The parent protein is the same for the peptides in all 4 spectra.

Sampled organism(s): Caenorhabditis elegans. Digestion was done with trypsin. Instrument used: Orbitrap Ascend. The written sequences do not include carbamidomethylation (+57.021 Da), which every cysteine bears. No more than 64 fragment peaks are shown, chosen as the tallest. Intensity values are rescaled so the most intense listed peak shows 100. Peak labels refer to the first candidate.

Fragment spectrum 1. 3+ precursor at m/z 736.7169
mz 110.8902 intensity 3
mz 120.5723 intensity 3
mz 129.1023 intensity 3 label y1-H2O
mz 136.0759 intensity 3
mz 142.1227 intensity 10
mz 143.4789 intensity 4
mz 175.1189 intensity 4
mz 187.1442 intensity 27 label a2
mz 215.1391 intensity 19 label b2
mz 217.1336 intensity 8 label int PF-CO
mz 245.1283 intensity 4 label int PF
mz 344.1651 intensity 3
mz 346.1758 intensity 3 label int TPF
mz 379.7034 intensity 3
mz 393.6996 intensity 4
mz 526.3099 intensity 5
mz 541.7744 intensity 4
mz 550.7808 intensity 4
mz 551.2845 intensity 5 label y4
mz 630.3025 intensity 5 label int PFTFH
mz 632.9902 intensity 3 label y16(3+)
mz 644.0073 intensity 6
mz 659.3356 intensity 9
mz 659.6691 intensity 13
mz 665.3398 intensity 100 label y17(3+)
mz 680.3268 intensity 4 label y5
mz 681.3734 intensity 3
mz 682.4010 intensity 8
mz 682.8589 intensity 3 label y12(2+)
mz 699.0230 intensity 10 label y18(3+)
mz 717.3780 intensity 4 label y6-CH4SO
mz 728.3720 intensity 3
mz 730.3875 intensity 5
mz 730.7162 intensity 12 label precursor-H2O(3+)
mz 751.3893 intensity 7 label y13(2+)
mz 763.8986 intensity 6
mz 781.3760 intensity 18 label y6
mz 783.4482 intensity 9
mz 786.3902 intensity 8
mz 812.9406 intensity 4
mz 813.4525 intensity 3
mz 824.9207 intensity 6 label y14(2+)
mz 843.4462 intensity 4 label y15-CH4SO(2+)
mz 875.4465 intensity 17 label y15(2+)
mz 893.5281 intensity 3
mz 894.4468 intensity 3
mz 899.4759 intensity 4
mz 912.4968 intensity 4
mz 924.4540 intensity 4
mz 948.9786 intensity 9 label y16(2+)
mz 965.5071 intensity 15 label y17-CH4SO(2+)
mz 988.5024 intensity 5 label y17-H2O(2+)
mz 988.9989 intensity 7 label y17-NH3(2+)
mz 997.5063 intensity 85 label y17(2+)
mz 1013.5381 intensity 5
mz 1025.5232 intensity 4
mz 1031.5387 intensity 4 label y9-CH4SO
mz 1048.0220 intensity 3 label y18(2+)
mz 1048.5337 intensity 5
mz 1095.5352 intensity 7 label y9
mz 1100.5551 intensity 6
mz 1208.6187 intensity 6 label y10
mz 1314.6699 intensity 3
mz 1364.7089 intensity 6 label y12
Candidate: ITPFTFHGVISNITEM[Oxidation]KEK
Estimated confidence: 0.99
Could also be: nothing close

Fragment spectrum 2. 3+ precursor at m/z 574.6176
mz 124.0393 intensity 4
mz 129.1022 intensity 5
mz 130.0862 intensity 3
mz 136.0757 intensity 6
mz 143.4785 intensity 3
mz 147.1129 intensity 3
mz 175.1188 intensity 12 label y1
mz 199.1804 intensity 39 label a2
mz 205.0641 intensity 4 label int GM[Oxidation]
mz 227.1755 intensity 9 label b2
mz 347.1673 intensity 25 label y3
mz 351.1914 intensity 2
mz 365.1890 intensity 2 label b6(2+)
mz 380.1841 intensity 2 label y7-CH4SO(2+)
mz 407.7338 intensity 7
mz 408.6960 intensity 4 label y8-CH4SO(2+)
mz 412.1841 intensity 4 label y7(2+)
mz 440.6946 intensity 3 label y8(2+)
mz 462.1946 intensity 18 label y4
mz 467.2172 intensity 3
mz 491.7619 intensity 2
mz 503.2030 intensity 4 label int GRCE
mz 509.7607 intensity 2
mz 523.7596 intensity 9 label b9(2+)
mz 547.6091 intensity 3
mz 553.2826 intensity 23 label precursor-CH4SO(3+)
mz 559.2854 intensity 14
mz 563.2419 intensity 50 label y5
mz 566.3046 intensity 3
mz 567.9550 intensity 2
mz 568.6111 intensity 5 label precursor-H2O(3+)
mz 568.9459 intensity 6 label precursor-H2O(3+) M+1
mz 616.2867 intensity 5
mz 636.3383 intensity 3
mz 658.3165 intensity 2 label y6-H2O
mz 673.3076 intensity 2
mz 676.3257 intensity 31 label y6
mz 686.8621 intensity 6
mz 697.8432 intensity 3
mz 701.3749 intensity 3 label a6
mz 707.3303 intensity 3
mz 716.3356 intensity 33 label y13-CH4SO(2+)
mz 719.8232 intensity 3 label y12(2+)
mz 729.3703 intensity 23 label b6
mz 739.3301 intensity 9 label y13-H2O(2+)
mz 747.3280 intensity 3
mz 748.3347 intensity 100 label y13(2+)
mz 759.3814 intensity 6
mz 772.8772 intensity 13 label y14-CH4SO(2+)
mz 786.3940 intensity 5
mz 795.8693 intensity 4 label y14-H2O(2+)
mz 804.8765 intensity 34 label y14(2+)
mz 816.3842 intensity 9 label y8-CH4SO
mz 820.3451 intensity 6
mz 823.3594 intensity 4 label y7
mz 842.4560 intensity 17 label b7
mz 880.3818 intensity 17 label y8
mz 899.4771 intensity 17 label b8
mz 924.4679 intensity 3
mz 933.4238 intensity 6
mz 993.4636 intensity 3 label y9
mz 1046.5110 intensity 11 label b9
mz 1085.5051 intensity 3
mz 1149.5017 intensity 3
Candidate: IIGRCEIGM[Oxidation]LTDGDR
Estimated confidence: 0.99
Could also be: nothing close

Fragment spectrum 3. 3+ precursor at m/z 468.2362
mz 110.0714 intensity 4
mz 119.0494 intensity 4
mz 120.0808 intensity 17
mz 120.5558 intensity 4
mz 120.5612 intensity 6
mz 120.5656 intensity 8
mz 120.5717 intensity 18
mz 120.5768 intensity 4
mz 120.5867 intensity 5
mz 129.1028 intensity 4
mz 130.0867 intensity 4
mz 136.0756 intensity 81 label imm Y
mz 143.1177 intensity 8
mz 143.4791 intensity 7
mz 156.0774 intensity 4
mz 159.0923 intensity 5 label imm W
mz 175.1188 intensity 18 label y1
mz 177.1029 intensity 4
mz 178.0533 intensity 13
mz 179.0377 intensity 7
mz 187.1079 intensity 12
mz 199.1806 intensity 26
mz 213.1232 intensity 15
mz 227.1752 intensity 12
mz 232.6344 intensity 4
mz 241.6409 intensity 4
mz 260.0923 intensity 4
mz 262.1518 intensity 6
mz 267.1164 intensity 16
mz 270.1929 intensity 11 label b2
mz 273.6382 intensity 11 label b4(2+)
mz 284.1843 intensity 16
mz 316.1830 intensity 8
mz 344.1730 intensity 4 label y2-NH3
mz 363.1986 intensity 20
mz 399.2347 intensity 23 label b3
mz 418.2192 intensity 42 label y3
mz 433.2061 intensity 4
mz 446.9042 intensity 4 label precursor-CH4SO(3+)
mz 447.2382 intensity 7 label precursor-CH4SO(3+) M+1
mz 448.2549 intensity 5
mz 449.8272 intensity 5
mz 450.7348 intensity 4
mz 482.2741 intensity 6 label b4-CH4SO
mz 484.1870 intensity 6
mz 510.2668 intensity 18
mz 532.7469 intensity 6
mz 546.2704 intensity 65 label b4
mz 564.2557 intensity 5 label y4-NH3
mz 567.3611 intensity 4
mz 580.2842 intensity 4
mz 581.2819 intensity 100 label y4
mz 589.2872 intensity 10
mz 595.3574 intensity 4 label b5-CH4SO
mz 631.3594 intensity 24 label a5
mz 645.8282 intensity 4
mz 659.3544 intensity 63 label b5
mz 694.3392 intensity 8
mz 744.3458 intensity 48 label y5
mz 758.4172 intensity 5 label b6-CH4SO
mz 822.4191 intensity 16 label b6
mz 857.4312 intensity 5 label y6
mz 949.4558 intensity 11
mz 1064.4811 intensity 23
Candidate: RLEM[Oxidation]IYYGWR
Estimated confidence: 0.99
Could also be: nothing close

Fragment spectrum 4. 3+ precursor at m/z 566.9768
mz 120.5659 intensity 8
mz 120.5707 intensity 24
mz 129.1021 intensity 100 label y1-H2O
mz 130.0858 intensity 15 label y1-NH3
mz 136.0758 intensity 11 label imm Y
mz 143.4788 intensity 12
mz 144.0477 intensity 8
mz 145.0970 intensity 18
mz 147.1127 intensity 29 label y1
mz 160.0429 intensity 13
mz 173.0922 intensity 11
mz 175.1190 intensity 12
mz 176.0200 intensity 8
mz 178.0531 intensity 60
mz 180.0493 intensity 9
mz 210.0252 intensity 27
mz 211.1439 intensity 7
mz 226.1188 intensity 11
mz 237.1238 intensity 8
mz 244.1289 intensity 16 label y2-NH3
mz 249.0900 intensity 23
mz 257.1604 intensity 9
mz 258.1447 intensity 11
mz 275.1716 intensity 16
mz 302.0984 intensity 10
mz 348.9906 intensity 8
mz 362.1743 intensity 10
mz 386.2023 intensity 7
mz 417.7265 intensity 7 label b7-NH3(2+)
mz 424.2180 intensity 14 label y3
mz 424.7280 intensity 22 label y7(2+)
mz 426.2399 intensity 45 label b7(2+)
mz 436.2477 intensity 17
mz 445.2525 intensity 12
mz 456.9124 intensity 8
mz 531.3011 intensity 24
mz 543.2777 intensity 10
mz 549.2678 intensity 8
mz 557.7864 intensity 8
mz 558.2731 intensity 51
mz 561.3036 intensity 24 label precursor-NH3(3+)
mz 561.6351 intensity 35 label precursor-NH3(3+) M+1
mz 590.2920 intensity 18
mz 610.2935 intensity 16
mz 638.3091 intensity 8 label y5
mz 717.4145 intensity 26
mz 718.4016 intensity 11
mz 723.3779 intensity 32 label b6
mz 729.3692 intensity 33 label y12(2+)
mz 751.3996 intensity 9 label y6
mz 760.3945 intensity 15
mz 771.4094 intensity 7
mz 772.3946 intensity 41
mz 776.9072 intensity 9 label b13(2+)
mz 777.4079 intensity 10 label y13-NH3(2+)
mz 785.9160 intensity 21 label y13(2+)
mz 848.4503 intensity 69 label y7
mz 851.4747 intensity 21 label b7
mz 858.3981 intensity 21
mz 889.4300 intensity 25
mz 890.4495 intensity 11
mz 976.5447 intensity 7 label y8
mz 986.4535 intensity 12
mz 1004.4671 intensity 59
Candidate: KLSQEHKPLVDYNK
Estimated confidence: 0.99
Could also be: nothing close

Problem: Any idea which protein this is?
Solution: Zinc finger protein sdc-3 (sdc-3, P34706).